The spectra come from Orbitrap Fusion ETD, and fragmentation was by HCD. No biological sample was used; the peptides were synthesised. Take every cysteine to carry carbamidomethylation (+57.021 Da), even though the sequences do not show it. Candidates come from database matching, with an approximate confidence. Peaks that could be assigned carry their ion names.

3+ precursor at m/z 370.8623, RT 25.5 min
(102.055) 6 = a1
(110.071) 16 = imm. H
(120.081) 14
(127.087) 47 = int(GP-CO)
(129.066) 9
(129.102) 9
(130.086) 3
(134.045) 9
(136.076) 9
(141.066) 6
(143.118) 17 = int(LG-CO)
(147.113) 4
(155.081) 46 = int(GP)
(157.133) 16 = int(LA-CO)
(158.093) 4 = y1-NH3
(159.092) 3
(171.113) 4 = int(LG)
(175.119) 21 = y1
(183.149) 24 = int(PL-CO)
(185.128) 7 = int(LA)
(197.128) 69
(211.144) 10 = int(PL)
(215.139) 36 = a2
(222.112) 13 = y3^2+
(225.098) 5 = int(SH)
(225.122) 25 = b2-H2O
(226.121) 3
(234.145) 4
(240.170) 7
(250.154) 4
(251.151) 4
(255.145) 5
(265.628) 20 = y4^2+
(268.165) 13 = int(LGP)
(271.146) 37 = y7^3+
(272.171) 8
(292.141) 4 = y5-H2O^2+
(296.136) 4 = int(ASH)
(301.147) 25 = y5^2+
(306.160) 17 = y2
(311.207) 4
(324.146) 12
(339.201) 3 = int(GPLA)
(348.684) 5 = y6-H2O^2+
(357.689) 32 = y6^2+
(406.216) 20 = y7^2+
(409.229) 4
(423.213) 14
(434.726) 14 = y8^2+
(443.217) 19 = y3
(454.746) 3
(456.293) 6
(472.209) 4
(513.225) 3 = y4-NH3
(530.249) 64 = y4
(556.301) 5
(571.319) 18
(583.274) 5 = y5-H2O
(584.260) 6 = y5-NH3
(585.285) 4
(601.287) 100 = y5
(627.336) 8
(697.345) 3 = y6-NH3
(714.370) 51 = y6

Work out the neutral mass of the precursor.
Mass (neutral) 1109.565 Da, computed as (m/z − 1.00728) × 3.

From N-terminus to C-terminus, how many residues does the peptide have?
The peptide has 10 residues.

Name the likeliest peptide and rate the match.
#1 ELGPLASHMR, probability 99%